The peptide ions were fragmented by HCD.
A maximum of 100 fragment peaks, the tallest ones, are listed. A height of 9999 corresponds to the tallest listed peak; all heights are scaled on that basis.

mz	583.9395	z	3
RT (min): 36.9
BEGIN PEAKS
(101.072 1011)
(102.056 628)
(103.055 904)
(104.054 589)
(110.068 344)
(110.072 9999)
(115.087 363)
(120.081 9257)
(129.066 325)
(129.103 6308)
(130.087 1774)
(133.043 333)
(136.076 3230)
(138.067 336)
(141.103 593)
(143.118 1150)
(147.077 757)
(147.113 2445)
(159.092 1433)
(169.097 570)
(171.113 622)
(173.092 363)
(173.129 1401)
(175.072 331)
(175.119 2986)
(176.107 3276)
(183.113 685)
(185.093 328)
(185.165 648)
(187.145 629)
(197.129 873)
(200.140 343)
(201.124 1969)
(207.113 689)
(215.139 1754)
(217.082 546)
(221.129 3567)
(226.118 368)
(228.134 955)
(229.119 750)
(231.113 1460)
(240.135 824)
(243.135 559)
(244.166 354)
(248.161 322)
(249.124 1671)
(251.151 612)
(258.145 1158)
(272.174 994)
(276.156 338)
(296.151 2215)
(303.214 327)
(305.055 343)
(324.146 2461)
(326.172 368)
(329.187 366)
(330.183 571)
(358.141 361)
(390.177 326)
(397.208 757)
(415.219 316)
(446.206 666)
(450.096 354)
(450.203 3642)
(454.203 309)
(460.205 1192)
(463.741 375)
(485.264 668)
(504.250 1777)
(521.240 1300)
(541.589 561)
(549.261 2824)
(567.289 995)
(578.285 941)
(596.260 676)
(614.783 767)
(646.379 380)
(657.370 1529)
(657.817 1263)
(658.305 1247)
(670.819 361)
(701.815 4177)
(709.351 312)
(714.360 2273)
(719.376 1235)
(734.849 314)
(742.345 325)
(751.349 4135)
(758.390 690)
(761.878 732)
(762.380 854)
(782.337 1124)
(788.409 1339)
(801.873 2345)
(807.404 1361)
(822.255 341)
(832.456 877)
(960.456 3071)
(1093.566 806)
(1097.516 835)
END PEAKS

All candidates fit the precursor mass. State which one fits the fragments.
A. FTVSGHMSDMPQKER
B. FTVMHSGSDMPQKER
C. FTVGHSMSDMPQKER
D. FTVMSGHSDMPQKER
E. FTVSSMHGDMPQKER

Option E. Totals of matched b and y ions: 9 for A, 8 for B, 8 for C, 8 for D and 12 for E.

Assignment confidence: 0.99
Annotation: 175.12 = y1, 657.37 = y5, 329.19 = y5^2, 788.41 = y6, 960.46 = y8, 1097.52 = y9, 549.26 = y9^2, 614.78 = y10^2, 701.82 = y12^2, 751.35 = y13^2, 801.87 = y14^2, 249.12 = b2, 742.35 = y13-18^2, 231.11 = b2-18, 330.18 = b3-18, 504.25 = b5-18, 221.13 = a2, 147.08 = int SS-28, 173.13 = int TV-28, 175.07 = int SS, 183.11 = int TV-18, 201.12 = int TV, 226.12 = int PQ, 240.14 = int KE-18, 258.15 = int KE, 101.07 = immonium Q, 102.06 = immonium E, 104.05 = immonium M, 110.07 = immonium H, 120.08 = immonium F